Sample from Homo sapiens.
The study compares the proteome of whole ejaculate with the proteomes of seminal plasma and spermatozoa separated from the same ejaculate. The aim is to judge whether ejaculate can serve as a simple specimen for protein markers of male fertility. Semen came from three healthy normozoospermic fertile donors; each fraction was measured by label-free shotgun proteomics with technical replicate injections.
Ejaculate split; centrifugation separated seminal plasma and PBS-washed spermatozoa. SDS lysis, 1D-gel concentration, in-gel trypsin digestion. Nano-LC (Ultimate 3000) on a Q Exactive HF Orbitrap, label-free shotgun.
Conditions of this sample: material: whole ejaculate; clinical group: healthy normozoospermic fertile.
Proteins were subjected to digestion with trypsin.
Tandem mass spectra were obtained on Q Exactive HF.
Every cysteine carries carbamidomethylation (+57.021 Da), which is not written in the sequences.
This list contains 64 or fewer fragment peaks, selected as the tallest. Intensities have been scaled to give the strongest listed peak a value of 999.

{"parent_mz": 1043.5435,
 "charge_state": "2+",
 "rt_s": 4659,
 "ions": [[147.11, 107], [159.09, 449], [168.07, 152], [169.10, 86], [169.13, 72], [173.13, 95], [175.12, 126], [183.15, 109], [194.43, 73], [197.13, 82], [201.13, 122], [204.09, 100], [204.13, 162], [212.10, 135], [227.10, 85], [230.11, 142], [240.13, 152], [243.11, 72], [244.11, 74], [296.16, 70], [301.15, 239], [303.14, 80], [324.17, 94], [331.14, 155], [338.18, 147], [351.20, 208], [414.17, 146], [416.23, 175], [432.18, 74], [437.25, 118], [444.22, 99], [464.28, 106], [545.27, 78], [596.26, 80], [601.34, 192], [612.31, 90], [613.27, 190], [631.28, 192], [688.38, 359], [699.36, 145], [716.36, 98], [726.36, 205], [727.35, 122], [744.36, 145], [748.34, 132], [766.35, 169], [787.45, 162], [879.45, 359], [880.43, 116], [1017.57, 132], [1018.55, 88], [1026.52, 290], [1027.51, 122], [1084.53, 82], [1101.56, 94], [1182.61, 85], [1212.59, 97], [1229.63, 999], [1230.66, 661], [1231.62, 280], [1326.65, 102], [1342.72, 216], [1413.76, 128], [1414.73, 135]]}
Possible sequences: {"ISGWTQALPDMVVSHLFGK": "almost certain"}
PTMs: none; Theoretical neutral mass: 2085.0717 Da; Error: +0.3 ppm; Share of listed intensity explained: 52%; Bonds covered: 14 of 18; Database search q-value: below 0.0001; From protein: Protein NDRG1 (NDRG1, Q92597); Residues: 180-198; Species: Homo sapiens; Observed mass: 2085.072 Da; Order taken from the database: I1-S2, G3-W4, P9-D10, M11-V12
Annotation:
y1	147.11
Imm-W	159.09
a2	173.13
b2	201.13
y2	204.13
int TQ-H2O	212.10
int TQ	230.11
b3-H2O	240.13
int GW	244.11
int VSH	324.17
int SGW	331.14
int SHL	338.18
y3	351.20
a4	416.23
int SGWT	432.18
int VSHL	437.25
b4	444.22
y4	464.28
b5	545.27
y5	601.34
y6	688.38
b7-H2O	726.36
b7-NH3	727.35
b7	744.36
y7	787.45
y9	1017.57
y11-NH3	1212.59
y11	1229.63
y12	1342.72
y13	1413.76